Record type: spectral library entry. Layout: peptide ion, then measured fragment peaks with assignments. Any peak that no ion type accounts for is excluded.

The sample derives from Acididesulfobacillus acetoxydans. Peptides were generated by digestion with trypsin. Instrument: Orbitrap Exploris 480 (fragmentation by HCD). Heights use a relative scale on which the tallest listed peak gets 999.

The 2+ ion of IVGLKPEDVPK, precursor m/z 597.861
102.056 54 Imm-E
129.103 678 y1-H2O+
130.088 71 y1-NH3+
147.114 169 y1+
185.166 538 a2+
213.161 297 b2+
226.158 149 y2-H2O+
244.167 999 y2+
270.182 301 b3+
343.237 218 y3+
355.275 136 a4+
383.272 89 b4+
406.735 57 y7++
441.202 188 internal PEDV
458.261 57 y4+
491.784 398 y9++
541.318 427 y10++
569.296 228 y5-H2O+
684.360 584 y6+
812.452 267 y7+
852.489 270 b8+
951.557 409 b9+
982.564 643 y9+
Certainty: firm

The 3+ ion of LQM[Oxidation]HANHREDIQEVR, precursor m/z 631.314
110.072 82 Imm-H
175.120 189 y1+
225.125 112 b2-NH3+
242.151 282 b2+
274.188 429 y2+
501.923 160 y12+++
550.934 194 y13+++
551.267 217 y13+++ iso1
591.308 152 y9++
597.281 137 b5+
609.982 999 parent-CH4SO+++
625.638 143 parent-NH3+++
644.376 170 y5+
648.331 202 y10++
675.329 73 y11-NH3++
683.845 363 y11++
752.376 566 y12++
759.408 93 y6+
793.898 821 y13-CH4SO++
809.879 142 b13++
825.889 416 y13++
881.415 91 y14-NH3++
Certainty: firm

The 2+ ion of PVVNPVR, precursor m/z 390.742
112.087 57 Imm-R-NH3
158.093 175 y1-NH3+
169.134 653 a2+
175.120 509 y1+
197.129 283 b2+
274.191 52 y2+
354.216 53 y3-NH3+
371.242 181 y3+
468.259 55 y4-NH3+
485.286 252 y4+
584.354 999 y5+
683.423 369 y6+
Certainty: firm